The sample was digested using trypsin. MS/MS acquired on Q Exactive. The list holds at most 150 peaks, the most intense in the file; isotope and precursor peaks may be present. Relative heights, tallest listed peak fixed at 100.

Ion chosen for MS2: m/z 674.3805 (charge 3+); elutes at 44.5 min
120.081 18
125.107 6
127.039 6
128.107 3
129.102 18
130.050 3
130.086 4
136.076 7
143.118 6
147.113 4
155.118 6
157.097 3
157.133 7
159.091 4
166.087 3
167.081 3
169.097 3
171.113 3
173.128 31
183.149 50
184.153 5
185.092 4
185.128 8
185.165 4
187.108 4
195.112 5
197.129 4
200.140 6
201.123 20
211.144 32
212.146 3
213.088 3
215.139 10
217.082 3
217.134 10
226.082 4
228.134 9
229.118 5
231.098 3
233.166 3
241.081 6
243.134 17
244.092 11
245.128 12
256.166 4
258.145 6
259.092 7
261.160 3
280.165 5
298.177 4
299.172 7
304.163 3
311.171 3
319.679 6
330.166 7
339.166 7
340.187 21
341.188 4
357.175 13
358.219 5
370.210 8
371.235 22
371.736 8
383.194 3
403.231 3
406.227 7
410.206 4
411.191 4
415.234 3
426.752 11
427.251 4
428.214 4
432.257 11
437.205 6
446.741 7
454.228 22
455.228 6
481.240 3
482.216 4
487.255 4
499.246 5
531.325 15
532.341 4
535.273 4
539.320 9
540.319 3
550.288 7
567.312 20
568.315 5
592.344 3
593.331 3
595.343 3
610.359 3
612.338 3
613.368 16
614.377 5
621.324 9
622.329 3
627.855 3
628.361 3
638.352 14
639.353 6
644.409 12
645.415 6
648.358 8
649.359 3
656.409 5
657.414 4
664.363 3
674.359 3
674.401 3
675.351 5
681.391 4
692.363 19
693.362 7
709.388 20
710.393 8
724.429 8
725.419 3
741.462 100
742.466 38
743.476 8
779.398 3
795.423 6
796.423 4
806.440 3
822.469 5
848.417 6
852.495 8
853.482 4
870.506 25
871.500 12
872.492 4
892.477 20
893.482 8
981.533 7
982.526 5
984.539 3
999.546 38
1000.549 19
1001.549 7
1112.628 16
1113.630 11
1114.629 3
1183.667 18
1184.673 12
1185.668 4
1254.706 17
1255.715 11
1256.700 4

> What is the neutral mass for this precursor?
The m/z less the proton mass (1.00728), all multiplied by 3, is 2020.120 Da.

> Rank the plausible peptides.
LSPLENLAAIEEPLVREK
Conf.: secure

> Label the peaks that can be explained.
- y1, 147.113
- y3, 432.257
- y4, 531.325
- y5, 644.409
- y6, 741.462
- y6++, 371.235
- y7, 870.506
- y8, 999.546
- y9, 1112.628
- y10, 1183.667
- y10++, 592.344
- y11, 1254.706
- y11++, 627.855
- b2, 201.123
- b3, 298.177
- y1-H2O, 129.102
- y1-NH3, 130.086
- y2-H2O, 258.145
- y3-NH3, 415.234
- y6-NH3, 724.429
- y7-H2O, 852.495
- y7-NH3, 853.482
- y7-H2O++, 426.752
- y8-H2O, 981.533
- b3-H2O, 280.165
- b9-NH3, 892.477
- a2, 173.128
- int LAA, 256.166
- int NLA, 299.172
- int LEN-H2O, 339.166
- int PLE, 340.187
- int LEN, 357.175
- int NLAA, 370.210
- int ENLA, 428.214
- int PLEN, 454.228
- int PLENL, 567.312
- int PLENLA, 638.352
- int PLE isotope, 341.188
- y6++ isotope, 371.736
- y7-H2O++ isotope, 427.251
- int PLEN isotope, 455.228
- int PLENL isotope, 568.315
- y11++ isotope, 628.361
- int PLENLA isotope, 639.353
- y5 isotope, 645.415
- y6 isotope, 742.466
- y6 2nd isotope, 743.476
- b9-NH3 isotope, 893.482
- y8 isotope, 1000.549
- y8 2nd isotope, 1001.549
- y9 isotope, 1113.630
- y9 2nd isotope, 1114.629
- y10 isotope, 1184.673
- y10 2nd isotope, 1185.668
- y11 isotope, 1255.715

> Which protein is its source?
Protein phosphatase PP2A regulatory subunit A (AA0117_g3771, A0A177DWD8, Alternaria alternata), residues 89 to 106; number of other genes with the same peptide: 2.

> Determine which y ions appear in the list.
y1, y3, y4, y5, y6, y7, y8, y9, y10 and y11.

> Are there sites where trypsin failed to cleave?
1, after R16.